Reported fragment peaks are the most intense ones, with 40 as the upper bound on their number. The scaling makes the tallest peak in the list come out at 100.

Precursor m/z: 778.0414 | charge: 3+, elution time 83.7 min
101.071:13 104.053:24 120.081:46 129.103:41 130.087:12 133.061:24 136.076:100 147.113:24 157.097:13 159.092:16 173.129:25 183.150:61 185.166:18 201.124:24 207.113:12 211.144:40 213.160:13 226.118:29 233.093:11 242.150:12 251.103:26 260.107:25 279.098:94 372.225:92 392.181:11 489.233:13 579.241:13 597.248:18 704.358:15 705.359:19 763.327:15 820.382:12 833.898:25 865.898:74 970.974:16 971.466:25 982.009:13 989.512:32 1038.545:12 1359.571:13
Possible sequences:
#1 YDLPIPLEHMGM(+15.99)VDAFDPQK, tentative
#2 YDLPIPLEHM(+15.99)GMVDAFDPQK, speculative
The site of the modification is ambiguous.
Annotated peaks (first sequence): 101.07 is imm(Q), 104.05 is imm(M), 120.08 is imm(F), 129.10 is y1-H2O, 130.09 is y1-NH3, 136.08 is imm(Y), 147.11 is y1, 183.15 is int LP-CO, 211.14 is int LP, 226.12 is int PQ, 251.10 is a2, 279.10 is b2, 372.23 is y3, 392.18 is b3, 489.23 is b4, 705.36 is y6, 820.38 is y7, 833.90 is y15-CH4SO²⁺, 865.90 is y15²⁺, 970.97 is y17²⁺

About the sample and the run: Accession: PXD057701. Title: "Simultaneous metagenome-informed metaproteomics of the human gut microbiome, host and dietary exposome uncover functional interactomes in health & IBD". The study's record names Homo sapiens and Mus musculus. Enzyme: trypsin. Ions fragmented via HCD.